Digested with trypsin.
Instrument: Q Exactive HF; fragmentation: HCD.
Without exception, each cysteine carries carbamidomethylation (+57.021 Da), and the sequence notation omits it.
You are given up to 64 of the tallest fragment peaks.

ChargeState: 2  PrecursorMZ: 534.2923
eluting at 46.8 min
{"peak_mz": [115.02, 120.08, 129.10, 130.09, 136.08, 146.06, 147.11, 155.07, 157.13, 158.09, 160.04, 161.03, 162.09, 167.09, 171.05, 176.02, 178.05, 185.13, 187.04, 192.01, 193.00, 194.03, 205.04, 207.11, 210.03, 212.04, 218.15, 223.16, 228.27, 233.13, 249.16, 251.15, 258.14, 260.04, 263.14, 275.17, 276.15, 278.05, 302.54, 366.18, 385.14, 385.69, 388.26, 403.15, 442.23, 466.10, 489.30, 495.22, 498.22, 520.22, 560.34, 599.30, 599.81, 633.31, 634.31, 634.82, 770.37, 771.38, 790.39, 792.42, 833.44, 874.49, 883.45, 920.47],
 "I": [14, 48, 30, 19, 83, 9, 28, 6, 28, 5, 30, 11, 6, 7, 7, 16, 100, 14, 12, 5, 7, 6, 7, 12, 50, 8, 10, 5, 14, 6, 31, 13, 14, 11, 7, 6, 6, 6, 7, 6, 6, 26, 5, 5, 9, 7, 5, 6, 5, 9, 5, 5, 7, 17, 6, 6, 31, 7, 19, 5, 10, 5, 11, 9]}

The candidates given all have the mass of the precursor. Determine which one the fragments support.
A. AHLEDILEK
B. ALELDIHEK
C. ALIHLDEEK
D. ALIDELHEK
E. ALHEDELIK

C; ALIHLDEEK.

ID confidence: confident
Peaks accounted for: y1-H2O = 129.10, y1-NH3 = 130.09, y1 = 147.11, a2 = 157.13, b2 = 185.13, y2-H2O = 258.14, y2 = 276.15, internal HLD = 366.18, y6²⁺ = 385.69, y7²⁺ = 442.23, internal HLDE = 495.22, y4 = 520.22, y5 = 633.31, y6 = 770.37, b7 = 792.42, y7 = 883.45